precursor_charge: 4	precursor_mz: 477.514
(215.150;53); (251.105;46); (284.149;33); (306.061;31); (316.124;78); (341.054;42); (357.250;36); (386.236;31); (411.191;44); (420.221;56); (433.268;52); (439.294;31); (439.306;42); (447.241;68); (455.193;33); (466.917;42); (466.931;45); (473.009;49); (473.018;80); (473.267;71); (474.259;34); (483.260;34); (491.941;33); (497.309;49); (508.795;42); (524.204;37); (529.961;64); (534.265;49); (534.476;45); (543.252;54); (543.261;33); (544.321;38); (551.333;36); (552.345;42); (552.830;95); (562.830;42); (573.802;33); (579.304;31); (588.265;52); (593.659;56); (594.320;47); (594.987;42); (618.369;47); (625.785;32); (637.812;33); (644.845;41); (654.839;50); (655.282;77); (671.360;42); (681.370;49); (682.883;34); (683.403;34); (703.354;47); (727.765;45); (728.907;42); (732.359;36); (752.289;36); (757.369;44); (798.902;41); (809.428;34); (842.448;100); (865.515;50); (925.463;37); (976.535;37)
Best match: KPDMAEIEKFDKSKLK
Certainty: 90%
Modified residues: none
Molecular formula: C85H143N21O26S
Theoretical neutral mass: 1906.0234 Da
Bonds covered: 5 of 15
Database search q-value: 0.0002
Taxon: Mus musculus
Precursor neutral mass: 1906.027 Da
Residues the ladder does not order: P2-A5, I7-E8, F10-K16
Identified fragments:
433.268: y7^2+
455.193: b4-17
473.009: parent-18^4+
497.309: y8^2+
543.261: b5
552.830: y9-18^2+
593.659: y15^3+
618.369: y10^2+
655.282: b6-17
682.883: y11^2+
865.515: y7

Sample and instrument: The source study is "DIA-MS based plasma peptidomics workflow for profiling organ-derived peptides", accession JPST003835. Sample source (organism): Mus musculus. Conditions of this sample: material: cerebellum; extract: endogenous peptide extract. Data were acquired on peptides that had not been treated with a protease. The experiment used timsTOF HT as its mass spectrometer.